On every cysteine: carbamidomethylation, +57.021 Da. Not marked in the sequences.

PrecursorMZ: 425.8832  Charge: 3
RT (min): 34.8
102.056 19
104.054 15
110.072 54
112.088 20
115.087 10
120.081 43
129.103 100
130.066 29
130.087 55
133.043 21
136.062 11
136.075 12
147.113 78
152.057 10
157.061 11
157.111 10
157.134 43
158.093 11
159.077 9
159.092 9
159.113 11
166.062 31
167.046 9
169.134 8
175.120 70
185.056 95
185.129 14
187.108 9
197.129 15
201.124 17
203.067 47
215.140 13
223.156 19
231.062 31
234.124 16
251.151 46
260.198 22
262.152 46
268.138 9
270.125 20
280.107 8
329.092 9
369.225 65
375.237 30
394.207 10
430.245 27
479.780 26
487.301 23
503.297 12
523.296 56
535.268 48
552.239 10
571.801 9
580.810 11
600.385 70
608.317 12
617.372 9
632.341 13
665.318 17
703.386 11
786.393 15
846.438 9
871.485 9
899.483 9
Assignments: y1+ = 147.113 | y2+ = 260.198 | y6+ = 703.386 | y7++ = 430.245 | y8++ = 479.780 | y9++ = 523.296 | y10++ = 580.810 | b2+ = 231.062 | y1-H2O+ = 129.103 | y1-NH3+ = 130.087 | y10-H2O++ = 571.801 | a2+ = 203.067 | Imm-M = 104.054 | Imm-R-NH3 = 112.088
What it could be: {"DDSVRPNMTLK": "99%"}
Monoisotopic mass: 1274.6289 Da; Mass error: -0.9 ppm; Intensity explained: 31%; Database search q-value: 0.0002; From protein: Intermembrane lipid transfer protein VPS13C (VPS13C, Q709C8); Location: 2096-2106; Taxon: Homo sapiens; Observed mass: 1274.628 Da; Order not fixed by the main ion series: P6-T9

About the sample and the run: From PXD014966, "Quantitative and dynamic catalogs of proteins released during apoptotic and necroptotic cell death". Sample source (organism): Homo sapiens. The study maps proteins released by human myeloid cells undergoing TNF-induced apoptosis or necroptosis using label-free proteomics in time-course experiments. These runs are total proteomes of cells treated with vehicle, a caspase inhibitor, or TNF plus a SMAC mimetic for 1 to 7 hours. Experimental condition: treatment: vehicle (DMSO); time: 7 h; method: label-free. Peptides were generated by digestion with trypsin. The fragmentation method was HCD.